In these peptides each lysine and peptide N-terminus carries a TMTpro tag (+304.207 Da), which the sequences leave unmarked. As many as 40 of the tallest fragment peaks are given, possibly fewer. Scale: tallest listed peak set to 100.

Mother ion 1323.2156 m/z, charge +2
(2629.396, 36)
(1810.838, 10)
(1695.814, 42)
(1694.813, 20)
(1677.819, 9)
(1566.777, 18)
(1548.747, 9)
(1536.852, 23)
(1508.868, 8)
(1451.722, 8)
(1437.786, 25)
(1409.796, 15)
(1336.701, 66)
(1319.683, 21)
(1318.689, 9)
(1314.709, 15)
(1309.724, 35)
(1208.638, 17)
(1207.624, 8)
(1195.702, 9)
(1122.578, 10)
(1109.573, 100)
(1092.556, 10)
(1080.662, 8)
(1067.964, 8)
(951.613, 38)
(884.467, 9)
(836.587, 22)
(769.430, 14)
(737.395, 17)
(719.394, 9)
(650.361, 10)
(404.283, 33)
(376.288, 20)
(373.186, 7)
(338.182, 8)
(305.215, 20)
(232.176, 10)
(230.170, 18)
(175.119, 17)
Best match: VKDENDQVPQFSQAIYR
P(correct): 0.99
Mods: only the fixed ones
Calculated mass: 2644.4106 Da
Neutral mass: 2644.417 Da
Specificity: one end was not made by the enzyme
Residues whose order the peaks leave open: P9-Q10, Q13-I15
Assigned peaks:
y1 175.12
intact tag 305.22
y2 338.18
PQF internal 373.19
a1 376.29
b1 404.28
y5 650.36
y6 737.40
b2 836.59
y7 884.47
b3 951.61
b4 1080.66
y9-NH3 1092.56
y9 1109.57
y10 1208.64
b6 1309.72
precursor-NH3++ 1314.71
y11-H2O 1318.69
y11-NH3 1319.68
y11 1336.70
a7 1409.80
b7 1437.79
y12 1451.72
b8 1536.85
y13-NH3 1548.75
y14 1694.81

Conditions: The sample originates from Mus musculus. Recorded for this sample: strain: C57BL/6J; genotype: wild type; mixed in run: ages 6, 15, 24 and 30 months. Protein digestion was performed with trypsin. These spectra were measured on Orbitrap Fusion Lumos.